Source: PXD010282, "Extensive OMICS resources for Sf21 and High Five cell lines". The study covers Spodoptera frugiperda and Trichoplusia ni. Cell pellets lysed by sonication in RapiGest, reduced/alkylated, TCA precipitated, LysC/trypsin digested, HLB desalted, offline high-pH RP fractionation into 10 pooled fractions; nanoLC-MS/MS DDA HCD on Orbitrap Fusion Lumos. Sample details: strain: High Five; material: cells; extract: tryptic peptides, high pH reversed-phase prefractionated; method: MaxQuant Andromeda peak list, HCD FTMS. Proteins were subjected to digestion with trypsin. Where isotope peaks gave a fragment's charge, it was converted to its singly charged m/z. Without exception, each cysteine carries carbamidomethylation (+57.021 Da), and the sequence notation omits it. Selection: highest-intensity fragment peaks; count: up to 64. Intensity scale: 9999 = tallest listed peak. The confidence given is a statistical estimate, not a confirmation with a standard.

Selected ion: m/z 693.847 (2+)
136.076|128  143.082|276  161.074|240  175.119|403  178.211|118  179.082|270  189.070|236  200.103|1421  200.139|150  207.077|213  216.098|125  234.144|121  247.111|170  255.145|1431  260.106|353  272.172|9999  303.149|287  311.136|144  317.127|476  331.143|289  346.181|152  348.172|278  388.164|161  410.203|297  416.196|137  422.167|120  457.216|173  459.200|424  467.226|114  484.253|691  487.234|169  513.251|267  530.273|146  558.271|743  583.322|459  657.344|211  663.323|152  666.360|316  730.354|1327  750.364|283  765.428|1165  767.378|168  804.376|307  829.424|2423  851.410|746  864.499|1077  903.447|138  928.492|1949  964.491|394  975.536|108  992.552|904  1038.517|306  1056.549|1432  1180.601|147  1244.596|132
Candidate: AAGMQVVM(ox)VPDPR
Confidence: 99%
Close rivals: none in contention
Elemental formula: C58H99N17O18S2; Intensity explained: 86%; Backbone bonds with an ion: 10 of 12; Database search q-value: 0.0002; Observed mass: 1385.679 Da
Marked peaks:
  175.119 y1
  272.172 y2
  484.253 y4
  583.322 y5
  730.354 y6
  829.424 y7
  928.492 y8
  1056.549 y9
  143.082 b2
  200.103 b3
  331.143 b4
  459.200 b5
  558.271 b6
  657.344 b7
  804.376 b8
  903.447 b9
  255.145 y2-NH3
  467.226 y4-NH3
  666.360 y6-CH4SO
  765.428 y7-CH4SO
  864.499 y8-CH4SO
  992.552 y9-CH4SO
  303.149 a4
  530.273 a6
  161.074 internal-GM-CO
  189.070 internal-GM
  247.111 internal-VM(ox)
  260.106 internal-MQ
  317.127 internal-GMQ
  346.181 internal-VVM(ox)
  388.164 internal-AGMQ
  416.196 internal-GMQV